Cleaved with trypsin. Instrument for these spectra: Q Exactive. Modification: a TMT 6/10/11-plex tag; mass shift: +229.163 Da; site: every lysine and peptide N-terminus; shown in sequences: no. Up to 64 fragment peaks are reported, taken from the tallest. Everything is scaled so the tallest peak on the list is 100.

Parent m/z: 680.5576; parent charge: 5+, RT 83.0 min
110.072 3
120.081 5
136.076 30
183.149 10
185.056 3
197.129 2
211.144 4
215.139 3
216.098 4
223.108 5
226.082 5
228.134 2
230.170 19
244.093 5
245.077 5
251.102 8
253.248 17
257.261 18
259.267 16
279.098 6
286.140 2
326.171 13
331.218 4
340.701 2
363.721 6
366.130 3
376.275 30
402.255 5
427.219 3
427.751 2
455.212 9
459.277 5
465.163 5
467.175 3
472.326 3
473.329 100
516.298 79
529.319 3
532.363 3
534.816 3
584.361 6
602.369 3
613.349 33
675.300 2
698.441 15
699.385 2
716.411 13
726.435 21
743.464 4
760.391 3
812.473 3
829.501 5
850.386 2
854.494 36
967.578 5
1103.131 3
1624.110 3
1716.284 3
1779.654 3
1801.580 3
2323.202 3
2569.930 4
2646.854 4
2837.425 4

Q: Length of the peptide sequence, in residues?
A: 27 residues long.

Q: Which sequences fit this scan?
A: TAGGPLQITSYDYDAPIDEYGLLNEPK - confident, 99%

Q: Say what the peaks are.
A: 136.076: Y immonium; 183.149: int PL-CO; 197.129: int IT-H2O; 211.144: int PL; 215.139: int IT; 216.098: int NE-CO; 223.108: int SY-CO; 226.082: int NE-H2O; 228.134: int LN; 230.170: whole tag; 244.093: int NE; 245.077: int DE; 251.102: int SY; 279.098: int YD; 326.171: int PID; 331.218: b1; 366.130: int SYD; 376.275: y1; 402.255: b2; 455.212: int PIDE; 459.277: b3; 465.163: int DYDA; 467.175: int TSYD; 473.329: y2; 516.298: b4; 584.361: y3-H2O; 602.369: y3; 613.349: b5; 675.300: int PIDEYG; 698.441: a6; 699.385: y4-NH3; 716.411: y4; 726.435: b6; 812.473: y5-NH3; 829.501: y5; 854.494: b7; 967.578: b8

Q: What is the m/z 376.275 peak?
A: mz=376.275; ion=y1; description=the last residue (K), charge 1+

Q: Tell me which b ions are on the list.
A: b1, b2, b3, b4, b5, b6, b7 and b8.

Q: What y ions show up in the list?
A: y1, y2, y3, y4 and y5.

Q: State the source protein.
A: Beta-galactosidase (KIW84_071897, A0A9D4VLY0, Pisum sativum), residues 310 to 336.